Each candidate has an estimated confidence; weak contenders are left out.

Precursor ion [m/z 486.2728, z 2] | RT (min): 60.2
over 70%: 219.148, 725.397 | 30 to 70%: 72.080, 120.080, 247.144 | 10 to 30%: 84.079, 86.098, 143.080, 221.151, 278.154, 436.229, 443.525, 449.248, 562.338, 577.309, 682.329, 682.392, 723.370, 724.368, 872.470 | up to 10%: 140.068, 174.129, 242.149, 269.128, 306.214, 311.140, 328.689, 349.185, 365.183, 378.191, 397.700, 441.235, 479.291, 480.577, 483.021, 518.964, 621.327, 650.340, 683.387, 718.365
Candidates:
1. VFYLK[+43.0058]MK (70%)
2. VFYLKMK[+43.0058] (20%)
Positional isomers that this scan does not fully resolve.
Neutral mass: 970.531 Da
Peak annotations (top candidate): immonium V 72.080; immonium L/I 86.098; immonium F 120.080; a2+ 219.148; b2+ 247.144; y2+ 278.154; FY internal 311.140; y4+ 562.338; y5+ 725.397; y6+ 872.470

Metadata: Organism of origin: Morus alba. Recorded for this sample: material: suspension culture cells; extract: total protein, phenol extraction, tryptic digest. The proteins were cleaved with trypsin. Precursors were fragmented using CID; instrument: 6550 iFunnel Q-TOF LC/MS.